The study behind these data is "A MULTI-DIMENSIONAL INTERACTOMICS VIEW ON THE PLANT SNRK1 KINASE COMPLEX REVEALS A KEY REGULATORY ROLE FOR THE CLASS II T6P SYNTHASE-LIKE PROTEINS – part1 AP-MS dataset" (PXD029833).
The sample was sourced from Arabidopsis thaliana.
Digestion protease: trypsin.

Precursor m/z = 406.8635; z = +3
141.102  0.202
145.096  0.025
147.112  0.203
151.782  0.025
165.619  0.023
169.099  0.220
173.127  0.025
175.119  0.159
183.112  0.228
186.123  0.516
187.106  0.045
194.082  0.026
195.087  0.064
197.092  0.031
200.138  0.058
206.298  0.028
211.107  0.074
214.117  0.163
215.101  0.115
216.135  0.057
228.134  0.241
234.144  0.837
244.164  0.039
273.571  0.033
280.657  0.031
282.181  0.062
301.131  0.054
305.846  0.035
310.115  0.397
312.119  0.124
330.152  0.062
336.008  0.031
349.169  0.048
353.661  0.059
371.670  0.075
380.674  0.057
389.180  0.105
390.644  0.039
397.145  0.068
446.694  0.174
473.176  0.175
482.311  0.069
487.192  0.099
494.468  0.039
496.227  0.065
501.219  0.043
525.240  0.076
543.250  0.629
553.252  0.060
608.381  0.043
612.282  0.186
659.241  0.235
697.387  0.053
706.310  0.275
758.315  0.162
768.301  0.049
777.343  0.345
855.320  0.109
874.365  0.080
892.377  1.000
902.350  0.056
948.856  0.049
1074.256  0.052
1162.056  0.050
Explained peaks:
y1 +K: 147.112
y2 +S: 234.144
y3 +D: 349.169
y5 +HG: 543.250
y6 +Y: 706.310
y6 2+: 353.661
y7 +A: 777.343
y7 2+: 389.180
y8 +D: 892.377
y8 2+: 446.694
y9 2+ +V: 496.227
y10 2+ +N: 553.252
b2 +LN: 228.134
y2-H2O: 216.135
y4-NH3 2+: 195.087
y5-H2O: 525.240
y8-H2O: 874.365
b2-NH3: 211.107
a2: 200.138
int NV-CO: 186.123
int VD-CO: 187.106
int NV: 214.117
int VD: 215.101
int YH: 301.131
int HGD: 310.115
int HGDS: 397.145
int YHGD: 473.176
int DAYH: 487.192
Possible identities:
1. LNVDAYHGDSK | 99%
PTMs: none; Explained intensity: 69%; Observed mass: 1217.569 Da; Residues the ladder does not order: H7-G8